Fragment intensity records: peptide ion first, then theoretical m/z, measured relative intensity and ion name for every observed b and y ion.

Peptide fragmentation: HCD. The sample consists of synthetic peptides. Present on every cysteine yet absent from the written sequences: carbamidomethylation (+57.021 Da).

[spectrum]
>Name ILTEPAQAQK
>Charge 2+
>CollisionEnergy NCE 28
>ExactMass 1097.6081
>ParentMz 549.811
985.531 [129] (y9)
872.447 [999] (y8)
824.451 [4] (b8)
771.400 [160] (y7)
642.357 [875] (y6)
545.304 [29] (y5)
493.269 [25] (y9++)
474.267 [34] (y4)
457.266 [25] (b4)
436.727 [22] (y8++)
386.203 [4] (y7++)
346.208 [53] (y3)
328.223 [79] (b3)
321.682 [133] (y6++)
275.171 [20] (y2)
227.175 [355] (b2)
147.113 [24] (y1)

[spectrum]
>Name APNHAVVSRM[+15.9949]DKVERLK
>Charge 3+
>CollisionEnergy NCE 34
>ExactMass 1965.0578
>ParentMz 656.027
899.491 [435] (y15++)
842.470 [531] (y14++)
773.940 [999] (y13++)
772.504 [354] (y6)
738.422 [483] (y12++)
688.888 [221] (y11++)
590.305 [121] (b6)
491.236 [241] (b5)
420.199 [344] (b4)
416.298 [127] (y3)
169.097 [391] (b2)
147.113 [537] (y1)

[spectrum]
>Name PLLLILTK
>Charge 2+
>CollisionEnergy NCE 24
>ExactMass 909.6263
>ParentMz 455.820
813.581 [340] (y7)
764.528 [13] (b7)
700.497 [999] (y6)
663.480 [43] (b6)
587.413 [270] (y5)
550.396 [80] (b5)
474.329 [119] (y4)
437.312 [96] (b4)
407.294 [10] (y7++)
361.245 [100] (y3)
350.752 [2] (y6++)
324.228 [188] (b3)
248.160 [117] (y2)
211.144 [617] (b2)
147.113 [84] (y1)

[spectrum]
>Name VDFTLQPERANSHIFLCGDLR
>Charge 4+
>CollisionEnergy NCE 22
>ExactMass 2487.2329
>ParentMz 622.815
892.947 [31] (y15++)
880.435 [26] (y7)
804.910 [15] (b14++)
797.062 [503] (y20+++)
758.720 [999] (y19+++)
734.353 [22] (b19+++)
733.366 [37] (y6)
709.697 [383] (y18+++)
704.361 [153] (b6)
676.014 [337] (y17+++)
638.320 [156] (y16+++)
623.660 [677] (b16+++)
620.282 [29] (y5)
609.308 [36] (y10++)
595.634 [130] (y15+++)
585.965 [17] (b15+++)
576.303 [15] (b5)
565.792 [10] (y9++)
536.943 [10] (b14+++)
463.219 [34] (b4)
460.251 [14] (y4)
362.171 [55] (b3)
288.203 [43] (y2)
215.103 [381] (b2)
175.119 [16] (y1)

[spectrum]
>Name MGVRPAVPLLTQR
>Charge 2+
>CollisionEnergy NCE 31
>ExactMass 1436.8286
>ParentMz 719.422
1263.724 [127] (b12)
1034.618 [194] (b10)
994.604 [999] (y9)
921.534 [216] (b9)
897.552 [27] (y8)
826.515 [68] (y7)
727.446 [430] (y6)
711.397 [679] (b7)
612.329 [23] (b6)
575.856 [61] (y10++)
517.309 [24] (y4)
497.806 [52] (y9++)
444.239 [578] (b4)
404.729 [141] (b8++)
404.225 [35] (y3)
303.178 [47] (y2)
288.138 [93] (b3)
189.069 [82] (b2)
175.119 [561] (y1)

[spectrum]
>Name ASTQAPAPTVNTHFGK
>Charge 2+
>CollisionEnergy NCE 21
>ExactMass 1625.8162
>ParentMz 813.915
1423.696 [21] (b14)
1276.628 [24] (b13)
1239.648 [122] (y12)
1168.611 [999] (y11)
1071.558 [31] (y10)
1000.521 [192] (y9)
924.479 [12] (b10)
825.410 [10] (b9)
802.421 [11] (y7)
778.397 [19] (y15++)
734.881 [113] (y14++)
703.352 [38] (y6)
684.357 [59] (y13++)
627.310 [85] (b7)
620.328 [82] (y12++)
584.809 [130] (y11++)
556.273 [19] (b6)
500.764 [15] (y9++)
488.262 [13] (y4)
459.220 [441] (b5)
388.183 [87] (b4)
351.203 [32] (y3)
204.134 [40] (y2)
147.113 [12] (y1)

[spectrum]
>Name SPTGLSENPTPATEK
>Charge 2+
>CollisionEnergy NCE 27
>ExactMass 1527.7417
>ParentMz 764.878
1344.664 [133] (y13)
1243.616 [305] (y12)
1186.595 [163] (y11)
1073.511 [839] (y10)
986.479 [245] (y9)
984.463 [131] (b10)
857.436 [999] (y8)
786.363 [243] (b8)
743.393 [616] (y7)
721.362 [308] (y14++)
545.293 [652] (y5)
543.277 [137] (b6)
456.245 [457] (b5)
377.203 [159] (y3)
343.161 [120] (b4)
286.140 [104] (b3)
276.155 [113] (y2)
185.092 [222] (b2)
147.113 [225] (y1)

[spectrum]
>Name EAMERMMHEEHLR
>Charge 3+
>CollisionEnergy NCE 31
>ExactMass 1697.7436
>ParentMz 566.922
1145.454 [23] (b9)
1016.411 [61] (b8)
951.447 [50] (y7)
879.352 [305] (b7)
820.406 [219] (y6)
785.358 [416] (y12++)
762.823 [66] (b12++)
749.839 [999] (y11++)
748.312 [72] (b6)
706.281 [82] (b11++)
684.319 [408] (y10++)
683.347 [786] (y5)
637.752 [98] (b10++)
619.798 [166] (y9++)
617.271 [56] (b5)
573.230 [120] (b9++)
554.305 [541] (y4)
541.747 [79] (y8++)
508.709 [181] (b8++)
476.227 [54] (y7++)
425.262 [306] (y3)
410.707 [413] (y6++)
342.177 [48] (y5++)
288.203 [99] (y2)
213.135 [43] (y3++)
201.087 [159] (b2)
175.119 [297] (y1)

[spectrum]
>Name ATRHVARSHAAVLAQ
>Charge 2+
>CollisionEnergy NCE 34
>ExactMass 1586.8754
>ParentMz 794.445
1259.697 [680] (y12)
721.410 [999] (b14++)
708.403 [251] (y13++)
685.892 [749] (b13++)
629.350 [883] (b12++)
579.816 [619] (b11++)
329.193 [643] (b3)
218.114 [312] (y2)
147.076 [434] (y1)

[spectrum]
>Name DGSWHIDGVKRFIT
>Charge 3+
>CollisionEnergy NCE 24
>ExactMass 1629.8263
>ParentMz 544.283
1048.615 [8] (y9)
967.427 [16] (b9)
935.531 [29] (y8)
868.358 [21] (b8)
820.504 [23] (y7)
811.337 [225] (b7)
758.407 [140] (y13++)
756.391 [118] (b13++)
729.896 [252] (y12++)
699.849 [35] (b12++)
696.310 [45] (b6)
686.380 [363] (y11++)
664.414 [88] (y5)
593.341 [727] (y10++)
583.226 [88] (b5)
548.265 [14] (b10++)
536.319 [48] (y4)
524.811 [275] (y9++)
468.269 [97] (y8++)
446.167 [27] (b4)
410.756 [999] (y7++)
382.245 [21] (y6++)
332.711 [68] (y5++)
260.088 [117] (b3)
173.056 [150] (b2)
120.066 [117] (y1)

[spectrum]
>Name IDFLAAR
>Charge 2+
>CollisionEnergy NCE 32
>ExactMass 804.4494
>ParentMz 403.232
692.373 [790] (y6)
577.346 [999] (y5)
430.277 [556] (y4)
376.187 [116] (b3)
317.193 [569] (y3)
246.156 [127] (y2)
229.118 [348] (b2)
175.119 [372] (y1)

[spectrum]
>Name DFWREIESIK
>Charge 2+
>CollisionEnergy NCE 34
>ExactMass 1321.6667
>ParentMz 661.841
1176.568 [290] (b9)
1063.484 [741] (b8)
1060.579 [64] (y8)
976.452 [471] (b7)
874.499 [46] (y7)
847.410 [183] (b6)
734.326 [152] (b5)
718.398 [43] (y6)
605.283 [75] (b4)
604.327 [526] (y9++)
589.356 [44] (y5)
532.246 [56] (b8++)
530.793 [75] (y8++)
488.730 [54] (b7++)
476.271 [113] (y4)
449.182 [27] (b3)
424.208 [29] (b6++)
367.666 [24] (b5++)
347.229 [355] (y3)
263.103 [74] (b2)
260.197 [278] (y2)
147.113 [999] (y1)